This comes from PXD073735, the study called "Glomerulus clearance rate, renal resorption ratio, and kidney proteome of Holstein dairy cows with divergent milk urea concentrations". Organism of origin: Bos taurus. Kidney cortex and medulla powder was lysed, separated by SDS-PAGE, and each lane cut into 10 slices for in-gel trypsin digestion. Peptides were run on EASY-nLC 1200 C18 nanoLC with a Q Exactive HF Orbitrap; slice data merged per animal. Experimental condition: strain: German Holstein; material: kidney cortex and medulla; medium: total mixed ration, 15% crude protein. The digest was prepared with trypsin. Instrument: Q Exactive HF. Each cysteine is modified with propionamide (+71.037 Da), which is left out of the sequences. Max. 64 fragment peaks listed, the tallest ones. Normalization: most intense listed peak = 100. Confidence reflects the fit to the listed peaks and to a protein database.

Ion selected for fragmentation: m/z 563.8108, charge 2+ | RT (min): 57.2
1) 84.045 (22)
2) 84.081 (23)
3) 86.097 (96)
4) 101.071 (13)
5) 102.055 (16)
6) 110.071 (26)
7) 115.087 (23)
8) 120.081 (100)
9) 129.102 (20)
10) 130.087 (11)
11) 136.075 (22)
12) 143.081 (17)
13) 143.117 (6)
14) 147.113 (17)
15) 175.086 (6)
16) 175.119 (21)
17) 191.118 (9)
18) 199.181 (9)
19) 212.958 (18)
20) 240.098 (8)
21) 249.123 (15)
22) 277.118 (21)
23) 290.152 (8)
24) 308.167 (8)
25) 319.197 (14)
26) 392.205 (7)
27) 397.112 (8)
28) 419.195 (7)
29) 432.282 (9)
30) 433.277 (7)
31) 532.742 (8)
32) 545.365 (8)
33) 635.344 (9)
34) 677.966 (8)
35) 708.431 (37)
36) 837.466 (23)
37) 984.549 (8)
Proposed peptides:
1. AAFEYIITAK (prob. 0.99)
Precursor error: +0.0 ppm
Backbone bonds with an ion: 7 of 9
Neutral mass: 1125.607 Da
Peptide ends: one end was not made by the enzyme
Marked peaks: 147.113 (y1) | 319.197 (y3) | 432.282 (y4) | 545.365 (y5) | 708.431 (y6) | 837.466 (y7) | 984.549 (y8) | 143.081 (b2) | 290.152 (b3) | 419.195 (b4) | 129.102 (y1-H2O) | 130.087 (y1-NH3) | 115.087 (a2) | 249.123 (FE-CO internal) | 277.118 (FE internal) | 84.045 (immonium E-H2O) | 84.081 (immonium K-NH3) | 86.097 (immonium L/I) | 102.055 (immonium E) | 120.081 (immonium F) | 136.075 (immonium Y)